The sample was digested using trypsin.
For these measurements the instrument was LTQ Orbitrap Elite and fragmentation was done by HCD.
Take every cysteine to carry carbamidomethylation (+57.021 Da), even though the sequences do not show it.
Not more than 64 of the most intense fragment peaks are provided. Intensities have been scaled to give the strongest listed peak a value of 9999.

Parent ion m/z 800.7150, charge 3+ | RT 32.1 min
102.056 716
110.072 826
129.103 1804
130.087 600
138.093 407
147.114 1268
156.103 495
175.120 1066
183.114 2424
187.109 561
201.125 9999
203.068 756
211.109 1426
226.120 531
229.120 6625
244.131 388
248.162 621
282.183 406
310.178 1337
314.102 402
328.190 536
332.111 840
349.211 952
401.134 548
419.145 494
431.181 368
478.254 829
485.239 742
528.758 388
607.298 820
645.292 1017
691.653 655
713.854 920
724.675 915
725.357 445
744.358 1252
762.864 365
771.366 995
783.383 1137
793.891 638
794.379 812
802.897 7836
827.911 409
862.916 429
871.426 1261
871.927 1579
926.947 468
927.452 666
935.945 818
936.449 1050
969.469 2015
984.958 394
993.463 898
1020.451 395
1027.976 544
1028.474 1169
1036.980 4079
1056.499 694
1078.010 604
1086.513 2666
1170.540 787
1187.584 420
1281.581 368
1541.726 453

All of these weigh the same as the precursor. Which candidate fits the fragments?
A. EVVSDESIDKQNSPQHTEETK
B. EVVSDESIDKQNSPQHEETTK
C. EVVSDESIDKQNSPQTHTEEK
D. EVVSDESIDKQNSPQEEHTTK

EVVSDESIDKQNSPQHEETTK, candidate B.

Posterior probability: 99%
Annotation:
ion	m/z
a1	102.056
imm. H	110.072
y1-H2O	129.103
y1-NH3	130.087
y1	147.114
int(VS)	187.109
a2	201.125
int(SD)	203.068
b2-H2O	211.109
int(PQ)	226.120
b2	229.120
int(DK)	244.131
y2	248.162
b3-H2O	310.178
int(SDE-H2O)	314.102
b3	328.190
int(SDE)	332.111
y3	349.211
int(SDES)	419.145
int(VSDE)	431.181
y4	478.254
y8++	485.239
y9++	528.758
y5	607.298
y18+++	691.653
y12++	713.854
y19+++	724.675
y6	744.358
y13++	771.366
y14++	827.911
y15-NH3++	862.916
y15++	871.426
y15++ iso1	871.927
y16-H2O++	926.947
y16-H2O++ iso1	927.452
y16++	935.945
y16++ iso1	936.449
y8	969.469
y17-NH3++	984.958
y17++	993.463
y18-H2O++	1027.976
y18-NH3++	1028.474
y18++	1036.980
y9	1056.499
y19-NH3++	1078.010
y19++	1086.513
y10	1170.540
y11-NH3	1281.581
y13	1541.726